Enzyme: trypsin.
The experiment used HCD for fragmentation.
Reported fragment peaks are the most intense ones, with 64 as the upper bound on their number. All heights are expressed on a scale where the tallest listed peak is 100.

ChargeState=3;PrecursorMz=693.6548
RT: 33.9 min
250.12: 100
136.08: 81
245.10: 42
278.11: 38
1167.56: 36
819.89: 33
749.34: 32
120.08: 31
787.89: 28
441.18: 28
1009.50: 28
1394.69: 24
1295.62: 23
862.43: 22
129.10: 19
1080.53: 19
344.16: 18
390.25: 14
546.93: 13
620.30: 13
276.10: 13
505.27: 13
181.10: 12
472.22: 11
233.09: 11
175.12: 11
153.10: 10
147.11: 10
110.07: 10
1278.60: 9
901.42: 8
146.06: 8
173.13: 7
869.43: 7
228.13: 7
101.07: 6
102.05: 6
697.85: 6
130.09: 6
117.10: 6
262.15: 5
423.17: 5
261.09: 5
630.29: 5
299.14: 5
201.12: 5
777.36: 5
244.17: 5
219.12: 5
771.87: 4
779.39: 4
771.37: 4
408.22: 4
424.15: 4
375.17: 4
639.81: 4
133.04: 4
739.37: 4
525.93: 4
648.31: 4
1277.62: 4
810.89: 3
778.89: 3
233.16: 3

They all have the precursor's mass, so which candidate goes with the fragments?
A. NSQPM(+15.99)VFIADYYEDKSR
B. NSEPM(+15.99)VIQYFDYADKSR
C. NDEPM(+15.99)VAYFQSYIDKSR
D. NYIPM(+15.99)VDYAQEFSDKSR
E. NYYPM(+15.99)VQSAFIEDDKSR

E, that is, NYYPM(+15.99)VQSAFIEDDKSR. b and y ions matched to peaks: 5 for A, 5 for B, 4 for C, 7 for D and 19 for E.

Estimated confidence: firm
Annotation:
250.12,a2
136.08,immonium Y
245.10,int PM(+15.99)
278.11,b2
1167.56,y10
819.89,y14²⁺
749.34,y6
120.08,immonium F
787.89,y14-CH4SO²⁺
441.18,b3
1009.50,y8
1394.69,y12
1295.62,y11
862.43,y7
1080.53,y9
344.16,int PM(+15.99)V
390.25,y3
546.93,y14³⁺
620.30,y5
505.27,y4
472.22,int PM(+15.99)VQ
175.12,y1
1278.60,y11-NH3
901.42,y15²⁺
869.43,y15-CH4SO²⁺
228.13,int VQ
101.07,immonium Q
102.05,immonium E
697.85,y12²⁺
262.15,y2
423.17,b3-H2O
261.09,b2-NH3
630.29,int PM(+15.99)VQSA
771.87,y13²⁺ M+1
771.37,y13²⁺
424.15,b3-NH3
375.17,int M(+15.99)VQ
639.81,y11-NH3²⁺
739.37,y13-CH4SO²⁺
648.31,y11²⁺
1277.62,y11-H2O
810.89,y14-H2O²⁺